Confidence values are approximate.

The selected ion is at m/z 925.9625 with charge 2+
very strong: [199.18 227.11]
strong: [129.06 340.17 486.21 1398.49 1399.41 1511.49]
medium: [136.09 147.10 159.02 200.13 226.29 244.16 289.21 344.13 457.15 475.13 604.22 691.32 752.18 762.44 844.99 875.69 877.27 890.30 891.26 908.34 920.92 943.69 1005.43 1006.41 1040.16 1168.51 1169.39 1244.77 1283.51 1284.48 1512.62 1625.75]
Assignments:
129.06: y1-H2O
136.09: Imm-Y
147.10: y1
159.02: Imm-W
199.18: a2
227.11: b2
289.21: y3
340.17: b3
457.15: y4-H2O
475.13: y4
604.22: y5
691.32: y6
762.44: y7
890.30: y8
1005.43: y9
1168.51: y10
1169.39: y10 iso1
1283.51: y11
1284.48: y11 iso1
1398.49: y12
1399.41: y12 iso1
1511.49: y13
1512.62: y13 iso1
Proposed peptides:
#1 LIILDDYDQASEWAAK | very high, 99%
PTMs: none; Formula: C84H127N19O28; Theoretical neutral mass: 1849.9098 Da; Explained intensity: 68%; Observed mass: 1849.910 Da; Stretches of unproven order: none

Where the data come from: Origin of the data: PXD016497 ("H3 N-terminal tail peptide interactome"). organism=Xenopus laevis. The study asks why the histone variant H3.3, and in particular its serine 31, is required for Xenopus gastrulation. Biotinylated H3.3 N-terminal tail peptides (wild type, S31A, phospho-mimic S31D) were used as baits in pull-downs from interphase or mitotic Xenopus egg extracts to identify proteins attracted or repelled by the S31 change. Sample conditions: material: egg extract; extract: biotinylated H3.3 N-terminal tail peptide pull-down, streptavidin beads. Proteins were cut into peptides with trypsin. The mass spectrometer used was Orbitrap Fusion, with HCD as the fragmentation method. Low-resolution MS/MS; allow 0.5 m/z on fragment masses.